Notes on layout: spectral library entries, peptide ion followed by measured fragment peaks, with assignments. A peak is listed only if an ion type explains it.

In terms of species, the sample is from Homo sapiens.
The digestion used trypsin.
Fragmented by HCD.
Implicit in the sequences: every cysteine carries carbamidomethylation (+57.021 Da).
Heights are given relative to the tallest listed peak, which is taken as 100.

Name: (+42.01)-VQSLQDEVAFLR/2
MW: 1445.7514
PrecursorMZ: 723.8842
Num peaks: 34
114.091 46 a1
120.081 4 immonium F
175.119 17 y1
242.150 10 a2
244.093 4 internal QD
252.134 14 b2-H2O
270.145 25 b2
271.177 2 y2-NH3
288.203 6 y2
329.182 3 a3
339.166 17 b3-H2O
340.150 4 b3-NH3
357.177 14 b3
373.134 4 internal QDE
418.244 3 y3-NH3
435.271 8 y3
444.206 2 internal SLQD
452.249 2 b4-H2O
480.248 2 y8-H2O++
489.280 2 y4-NH3
506.308 12 y4
605.376 13 y5
644.339 4 y11-H2O++
716.402 2 y6-H2O
734.419 26 y6
849.445 34 y7
959.495 5 y8-H2O
960.477 12 y8-NH3
977.504 36 y8
1090.589 24 y9
1160.594 5 y10-NH3
1177.620 100 y10
1288.651 12 y11-NH3
1305.678 6 y11
Estimated confidence: firm